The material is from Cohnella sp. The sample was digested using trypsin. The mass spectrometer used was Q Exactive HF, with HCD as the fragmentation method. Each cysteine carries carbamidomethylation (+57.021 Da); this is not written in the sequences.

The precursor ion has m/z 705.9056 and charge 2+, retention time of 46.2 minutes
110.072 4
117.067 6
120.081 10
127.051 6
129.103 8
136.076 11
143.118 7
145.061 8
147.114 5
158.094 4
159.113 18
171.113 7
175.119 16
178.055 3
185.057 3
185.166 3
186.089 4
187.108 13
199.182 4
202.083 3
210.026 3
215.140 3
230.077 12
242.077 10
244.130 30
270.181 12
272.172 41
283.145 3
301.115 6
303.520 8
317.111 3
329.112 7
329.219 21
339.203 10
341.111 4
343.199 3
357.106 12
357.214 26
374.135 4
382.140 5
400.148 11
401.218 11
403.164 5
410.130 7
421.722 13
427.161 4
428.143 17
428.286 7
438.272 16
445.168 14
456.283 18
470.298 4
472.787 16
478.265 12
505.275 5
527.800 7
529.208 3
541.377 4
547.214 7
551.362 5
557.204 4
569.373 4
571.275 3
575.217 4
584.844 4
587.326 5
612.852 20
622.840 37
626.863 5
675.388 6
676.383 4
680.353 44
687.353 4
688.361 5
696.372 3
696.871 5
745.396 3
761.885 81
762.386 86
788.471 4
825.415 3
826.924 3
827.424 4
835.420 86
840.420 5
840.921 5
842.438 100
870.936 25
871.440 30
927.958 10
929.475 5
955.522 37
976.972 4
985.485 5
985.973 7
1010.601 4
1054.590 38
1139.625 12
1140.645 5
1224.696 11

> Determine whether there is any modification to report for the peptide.
No, nothing to report.

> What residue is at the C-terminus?
Arginine (R).

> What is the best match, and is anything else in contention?
SVGIVLPTKDEPR (confidence 0.99)

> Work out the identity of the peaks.
mz,ion
158.094,y1-NH3
159.113,a2
175.119,y1
187.108,b2
244.130,b3
270.181,VGI internal
272.172,y2
329.219,a4
339.203,b4-H2O
357.214,b4
401.218,y3
421.722,y7^2
428.286,a5
438.272,b5-H2O
456.283,b5
478.265,y8^2
527.800,y9^2
571.275,PTKDE internal
612.852,y11^2
825.415,y7-NH3
842.438,y7
955.522,y8
1054.590,y9
1139.625,b11
1224.696,y11

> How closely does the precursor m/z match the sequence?
From the calculated m/z, 705.9012, an error of +6.2 ppm follows.

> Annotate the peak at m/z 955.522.
m/z 955.522 is assigned as y8, that is, the last 8 residues (LPTKDEPR), charge 1+.

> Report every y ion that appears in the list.
y1, y2, y3, y7, y8, y9 and y11.

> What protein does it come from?
Sugar ABC transporter substrate-binding protein (chvE, A0ABT6TLF7, Cohnella hashimotonis), residues 34 to 46.